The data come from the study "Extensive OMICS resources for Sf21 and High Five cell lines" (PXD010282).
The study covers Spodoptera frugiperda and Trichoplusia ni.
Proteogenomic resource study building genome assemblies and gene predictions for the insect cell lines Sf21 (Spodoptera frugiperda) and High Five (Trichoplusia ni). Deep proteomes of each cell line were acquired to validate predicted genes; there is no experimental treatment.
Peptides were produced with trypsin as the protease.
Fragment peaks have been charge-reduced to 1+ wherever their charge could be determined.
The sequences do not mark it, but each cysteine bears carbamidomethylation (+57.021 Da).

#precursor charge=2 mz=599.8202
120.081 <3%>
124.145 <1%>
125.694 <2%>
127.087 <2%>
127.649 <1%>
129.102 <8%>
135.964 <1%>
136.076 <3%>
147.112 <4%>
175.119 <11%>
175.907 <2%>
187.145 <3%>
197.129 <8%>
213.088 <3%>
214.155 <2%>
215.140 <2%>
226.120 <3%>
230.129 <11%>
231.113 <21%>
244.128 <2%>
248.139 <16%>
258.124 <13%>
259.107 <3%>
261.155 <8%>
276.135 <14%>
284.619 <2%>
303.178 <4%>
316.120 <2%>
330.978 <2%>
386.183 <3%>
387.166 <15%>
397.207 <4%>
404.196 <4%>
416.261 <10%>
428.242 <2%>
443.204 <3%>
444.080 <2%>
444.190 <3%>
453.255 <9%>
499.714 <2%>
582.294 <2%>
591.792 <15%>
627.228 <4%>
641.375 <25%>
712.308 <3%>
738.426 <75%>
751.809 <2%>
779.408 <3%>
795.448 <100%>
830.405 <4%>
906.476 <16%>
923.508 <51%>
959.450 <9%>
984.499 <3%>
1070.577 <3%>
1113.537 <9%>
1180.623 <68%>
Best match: QFQGPPQLQR [confident, 99%]
Modified residues: none; Elemental formula: C53H83N17O15; Mass error: +0.3 ppm; Bond coverage: 8 of 9; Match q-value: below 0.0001; Observed mass: 1197.626 Da
Identified fragments:
120.081 <3%> imm F
124.145 <1%> n/a
125.694 <2%> n/a
127.087 <2%> n/a
127.649 <1%> n/a
129.102 <8%> n/a
135.964 <1%> n/a
136.076 <3%> n/a
147.112 <4%> n/a
175.119 <11%> y1
175.907 <2%> n/a
187.145 <3%> n/a
197.129 <8%> n/a
213.088 <3%> n/a
214.155 <2%> n/a
215.140 <2%> n/a
226.120 <3%> internal PQ
230.129 <11%> n/a
231.113 <21%> n/a
244.128 <2%> n/a
248.139 <16%> a2
258.124 <13%> b2-H2O
259.107 <3%> b2-NH3
261.155 <8%> n/a
276.135 <14%> b2
284.619 <2%> n/a
303.178 <4%> y2
316.120 <2%> n/a
330.978 <2%> n/a
386.183 <3%> b3-H2O
387.166 <15%> b3-NH3
397.207 <4%> n/a
404.196 <4%> b3
416.261 <10%> y3
428.242 <2%> n/a
443.204 <3%> b4-H2O
444.080 <2%> n/a
444.190 <3%> b4-NH3
453.255 <9%> n/a
499.714 <2%> n/a
582.294 <2%> n/a
591.792 <15%> n/a
627.228 <4%> n/a
641.375 <25%> y5
712.308 <3%> n/a
738.426 <75%> y6
751.809 <2%> n/a
779.408 <3%> n/a
795.448 <100%> y7
830.405 <4%> n/a
906.476 <16%> y8-NH3
923.508 <51%> y8
959.450 <9%> n/a
984.499 <3%> n/a
1070.577 <3%> y9
1113.537 <9%> n/a
1180.623 <68%> n/a